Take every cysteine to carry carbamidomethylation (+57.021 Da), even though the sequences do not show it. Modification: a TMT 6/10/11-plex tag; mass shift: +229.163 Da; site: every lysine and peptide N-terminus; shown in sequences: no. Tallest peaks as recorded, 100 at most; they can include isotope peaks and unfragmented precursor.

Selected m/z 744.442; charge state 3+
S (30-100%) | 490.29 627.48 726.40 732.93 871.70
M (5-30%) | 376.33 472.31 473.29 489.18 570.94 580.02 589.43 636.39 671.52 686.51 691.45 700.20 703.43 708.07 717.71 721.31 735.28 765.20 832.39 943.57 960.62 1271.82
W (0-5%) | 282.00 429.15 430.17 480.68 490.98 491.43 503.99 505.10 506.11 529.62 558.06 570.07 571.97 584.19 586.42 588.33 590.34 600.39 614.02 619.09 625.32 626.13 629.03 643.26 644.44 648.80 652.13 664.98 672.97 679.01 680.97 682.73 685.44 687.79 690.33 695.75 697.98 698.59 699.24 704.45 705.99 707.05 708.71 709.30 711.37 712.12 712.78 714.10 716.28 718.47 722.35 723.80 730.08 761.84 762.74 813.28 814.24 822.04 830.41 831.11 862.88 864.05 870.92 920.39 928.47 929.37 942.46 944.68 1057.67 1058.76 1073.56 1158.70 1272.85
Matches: {"ILNFLLNTLQENVNK": "99%"}
Modifications: only the fixed ones | Formula: C96[13C]8H173N23[15N]2O28 | Monoisotopic mass: 2230.3091 Da | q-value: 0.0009 | Protein's organism: Mus musculus
Marked peaks: 376.33 y1, 490.29 y2, 589.43 y3, 703.43 y4, 832.39 y5, 960.62 y6, 1073.56 y7, 1057.67 b7, 1158.70 b8, 580.02 b8++, 1271.82 b9, 700.20 b10++, 765.20 b11++, 871.70 b13++, 685.44 y4-H2O, 570.94 b8-H2O++, 627.48 b9-H2O++, 472.31 y2-H2O or b6++, 943.57 b6 or y6-NH3, 590.34 y3 M+1, 704.45 y4 M+1, 1058.76 b7 M+1, 1272.85 b9 M+1

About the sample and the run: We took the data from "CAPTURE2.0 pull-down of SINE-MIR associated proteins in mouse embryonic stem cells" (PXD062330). The sample originates from Mus musculus. Recorded for this sample: strain: embryonic stem cells; material: cells; extract: CAPTURE2.0 biotin pull-down (biotinylated dCas9 with MIR-targeting sgRNAs). Enzymatic digestion was performed using trypsin. MS2 spectra: CID, acquired on Orbitrap Eclipse. MS2 resolution: low (0.5 m/z tolerance).